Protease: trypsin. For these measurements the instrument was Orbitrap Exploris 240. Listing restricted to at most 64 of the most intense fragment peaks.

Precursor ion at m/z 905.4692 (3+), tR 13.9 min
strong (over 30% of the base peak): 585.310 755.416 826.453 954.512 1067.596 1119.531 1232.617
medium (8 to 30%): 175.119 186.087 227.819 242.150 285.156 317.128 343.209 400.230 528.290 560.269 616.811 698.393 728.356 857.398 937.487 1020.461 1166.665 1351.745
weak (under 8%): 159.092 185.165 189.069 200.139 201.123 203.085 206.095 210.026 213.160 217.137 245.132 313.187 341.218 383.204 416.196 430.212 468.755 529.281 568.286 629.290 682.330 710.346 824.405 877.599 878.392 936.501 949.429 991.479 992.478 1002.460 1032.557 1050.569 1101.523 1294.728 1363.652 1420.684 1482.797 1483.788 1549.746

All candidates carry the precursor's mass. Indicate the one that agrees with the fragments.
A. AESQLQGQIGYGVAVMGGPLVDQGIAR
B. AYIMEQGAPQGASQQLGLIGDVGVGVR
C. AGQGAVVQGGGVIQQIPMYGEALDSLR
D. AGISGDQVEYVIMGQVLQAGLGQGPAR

D, AGISGDQVEYVIMGQVLQAGLGQGPAR.

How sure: 0.99
Assigned peaks: 175.119 [y(1)]; 185.165 [int. VI-CO]; 186.087 [int. GQ]; 189.069 [int. MG]; 201.123 [int. IS]; 213.160 [int. VI]; 217.137 [int. IM-CO]; 242.150 [b(3)]; 245.132 [int. IM]; 285.156 [int. GQV]; 313.187 [int. LQA]; 317.128 [int. MGQ]; 341.218 [int. QVL]; 343.209 [y(3)]; 383.204 [y(4)-NH3]; 400.230 [y(4)]; 416.196 [int. MGQV]; 430.212 [int. IMGQ]; 528.290 [y(5)]; 568.286 [y(6)-NH3]; 585.310 [y(6)]; 629.290 [b(7)]; 698.393 [y(7)]; 710.346 [b(8)-H2O]; 728.356 [b(8)]; 755.416 [y(8)]; 826.453 [y(9)]; 857.398 [b(9)]; 937.487 [y(10)-NH3]; 954.512 [y(10)]; 1002.460 [b(10)-H2O]; 1020.461 [b(10)]; 1050.569 [y(11)-NH3]; 1067.596 [y(11)]; 1101.523 [b(11)-H2O]; 1119.531 [b(11)]; 1166.665 [y(12)]; 1232.617 [b(12)]; 1294.728 [y(13)]; 1351.745 [y(14)]; 1363.652 [b(13)]; 1420.684 [b(14)]; 1482.797 [y(15)]; 1483.788 [y(15) 13C]